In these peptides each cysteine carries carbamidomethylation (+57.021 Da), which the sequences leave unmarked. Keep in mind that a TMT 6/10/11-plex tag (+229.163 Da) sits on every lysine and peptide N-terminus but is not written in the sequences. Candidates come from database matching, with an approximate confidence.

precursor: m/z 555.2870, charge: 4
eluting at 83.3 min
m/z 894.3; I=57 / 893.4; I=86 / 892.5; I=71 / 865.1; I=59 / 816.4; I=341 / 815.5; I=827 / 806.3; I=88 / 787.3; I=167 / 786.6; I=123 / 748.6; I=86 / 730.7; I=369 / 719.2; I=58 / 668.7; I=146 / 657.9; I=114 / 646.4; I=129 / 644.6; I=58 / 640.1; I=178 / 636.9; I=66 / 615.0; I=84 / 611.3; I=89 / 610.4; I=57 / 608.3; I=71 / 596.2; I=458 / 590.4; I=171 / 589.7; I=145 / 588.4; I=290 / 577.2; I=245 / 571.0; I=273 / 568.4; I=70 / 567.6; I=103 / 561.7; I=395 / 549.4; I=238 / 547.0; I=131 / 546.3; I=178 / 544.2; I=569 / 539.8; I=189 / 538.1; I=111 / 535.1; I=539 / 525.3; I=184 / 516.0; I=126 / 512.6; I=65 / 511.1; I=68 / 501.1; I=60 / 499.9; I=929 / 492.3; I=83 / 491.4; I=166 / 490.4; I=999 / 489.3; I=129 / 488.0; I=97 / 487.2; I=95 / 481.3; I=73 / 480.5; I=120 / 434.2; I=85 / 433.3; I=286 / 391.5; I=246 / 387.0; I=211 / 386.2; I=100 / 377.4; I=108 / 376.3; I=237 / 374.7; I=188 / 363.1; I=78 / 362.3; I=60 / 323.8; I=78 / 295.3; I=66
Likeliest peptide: HIGADCDVPAGDIGVGGK + a sodium ion in place of a proton (+21.982 Da) (site open), 90%
Measured neutral mass: 2217.119 Da
Peak labels:
295.3 → y4++
323.8 → y5++
362.3 → b5++
376.3 → y1
433.3 → y2
434.2 → y2 M+1
480.5 → b2
490.4 → y3
491.4 → y3 M+1
499.9 → b7++
549.4 → b8++
561.7 → y10++
590.4 → b4-H2O
608.3 → b4
611.3 → y11++
646.4 → y5
668.7 → y12++
730.7 → b12++
748.6 → y13++
806.3 → y14++ or b14-H2O++
815.5 → b14++
865.1 → b15++
893.4 → b16++

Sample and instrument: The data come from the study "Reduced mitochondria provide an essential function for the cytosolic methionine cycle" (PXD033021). The biological source of the sample is Paratrimastix pyriformis. The sample: material: cells; tmt channels: differential centrifugation subcellular fractions (LOPIT). Peptides were produced with trypsin as the protease. Tandem mass spectra were obtained on Orbitrap Fusion by means of CID fragmentation. Fragments were measured at unit resolution, so match them within 0.5 m/z.